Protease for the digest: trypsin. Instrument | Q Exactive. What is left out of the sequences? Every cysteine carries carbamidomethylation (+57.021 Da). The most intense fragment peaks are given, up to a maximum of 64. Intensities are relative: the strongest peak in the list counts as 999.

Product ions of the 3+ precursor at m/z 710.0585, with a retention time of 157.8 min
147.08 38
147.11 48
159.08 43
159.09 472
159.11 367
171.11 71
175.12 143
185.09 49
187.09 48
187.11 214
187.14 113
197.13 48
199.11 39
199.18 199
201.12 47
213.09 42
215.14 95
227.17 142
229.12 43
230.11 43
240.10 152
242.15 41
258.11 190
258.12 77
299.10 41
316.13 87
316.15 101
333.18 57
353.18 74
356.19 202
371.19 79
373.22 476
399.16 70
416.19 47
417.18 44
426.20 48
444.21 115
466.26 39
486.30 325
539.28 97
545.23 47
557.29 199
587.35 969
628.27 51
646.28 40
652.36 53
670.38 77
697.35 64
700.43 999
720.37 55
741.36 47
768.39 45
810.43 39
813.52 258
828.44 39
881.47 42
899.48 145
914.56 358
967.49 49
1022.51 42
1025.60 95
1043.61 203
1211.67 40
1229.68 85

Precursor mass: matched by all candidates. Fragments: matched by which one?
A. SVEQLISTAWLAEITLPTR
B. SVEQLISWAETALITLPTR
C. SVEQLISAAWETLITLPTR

Option C. The b and y ions that match come to 10 for A, 11 for B and 16 for C.

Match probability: 99%
Ions assigned: 159.08 = int SA; 159.09 = immonium W; 159.11 = a2; 171.11 = int PT-CO; 175.12 = y1; 187.11 = b2; 187.14 = int TL-CO; 197.13 = int TL-H2O; 199.11 = int PT; 199.18 = int LI-CO; 201.12 = int IS; 215.14 = int TL; 227.17 = int LI; 229.12 = int VE; 230.11 = int SAA; 240.10 = int EQ-H2O; 242.15 = int QL; 258.11 = int EQ; 258.12 = int AW; 316.13 = int WE; 316.15 = b3; 353.18 = int EQL-H2O; 356.19 = y3-NH3; 371.19 = int EQL; 373.22 = y3; 399.16 = int WET-H2O; 416.19 = int SAAW; 417.18 = int WET; 426.20 = b4-H2O; 444.21 = b4; 486.30 = y4; 539.28 = b5-H2O; 557.29 = b5; 587.35 = y5; 652.36 = b6-H2O; 670.38 = b6; 700.43 = y6; 810.43 = b8-H2O; 813.52 = y7; 828.44 = b8; 881.47 = b9-H2O; 899.48 = b9; 914.56 = y8; 1025.60 = y9-H2O; 1043.61 = y9; 1211.67 = y10-H2O; 1229.68 = y10